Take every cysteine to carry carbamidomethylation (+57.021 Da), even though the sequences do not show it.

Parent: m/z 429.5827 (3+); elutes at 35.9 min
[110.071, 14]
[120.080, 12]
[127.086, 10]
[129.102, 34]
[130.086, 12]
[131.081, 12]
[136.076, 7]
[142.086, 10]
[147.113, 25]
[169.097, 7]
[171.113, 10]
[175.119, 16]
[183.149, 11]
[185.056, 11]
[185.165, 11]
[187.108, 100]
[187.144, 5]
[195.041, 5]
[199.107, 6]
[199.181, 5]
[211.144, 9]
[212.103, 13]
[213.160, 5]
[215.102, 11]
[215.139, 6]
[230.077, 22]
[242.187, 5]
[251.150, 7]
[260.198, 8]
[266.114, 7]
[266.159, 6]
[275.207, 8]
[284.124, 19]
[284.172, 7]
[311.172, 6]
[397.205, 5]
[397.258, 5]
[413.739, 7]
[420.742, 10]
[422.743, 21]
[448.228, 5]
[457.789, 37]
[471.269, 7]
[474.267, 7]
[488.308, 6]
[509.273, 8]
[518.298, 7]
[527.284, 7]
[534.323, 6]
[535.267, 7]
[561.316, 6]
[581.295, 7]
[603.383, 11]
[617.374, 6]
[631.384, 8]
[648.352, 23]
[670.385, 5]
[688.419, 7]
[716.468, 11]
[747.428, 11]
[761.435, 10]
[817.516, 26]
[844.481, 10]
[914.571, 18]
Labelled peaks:
m/z 147.113: y1 +K
m/z 275.207: y2 +K
m/z 603.383: y5 +NTI
m/z 716.468: y6 +L
m/z 817.516: y7 +T
m/z 914.571: y8 +P
m/z 457.789: y8++
m/z 215.102: b2 +DV
m/z 129.102: y1-H2O
m/z 130.086: y1-NH3
m/z 187.108: a2
m/z 527.284: internal PTLNT
Peptide call: DVGTPTLNTIKK
Confidence: secure
PTMs: none | Molecular formula: C56H99N15O19 | Share of listed intensity explained: 39% | From protein: Serine/threonine-protein phosphatase (TGME49_251850, S8GAA8) | Residues: 129-140 | Taxon: Toxoplasma gondii | Measured neutral mass: 1285.726 Da | Order not fixed by the main ion series: D1-V2, G3-T4, N8-I10

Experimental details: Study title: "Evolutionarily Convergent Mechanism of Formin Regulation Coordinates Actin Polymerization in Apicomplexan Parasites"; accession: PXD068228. Material from Toxoplasma gondii ME49 was analysed. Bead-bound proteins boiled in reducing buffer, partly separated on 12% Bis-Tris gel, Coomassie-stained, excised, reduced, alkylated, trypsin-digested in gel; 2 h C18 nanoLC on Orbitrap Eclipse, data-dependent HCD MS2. Recorded for this sample: strain: ME49; extract: in-gel tryptic digest. The sample was digested using trypsin. Instrument of acquisition: Orbitrap Eclipse.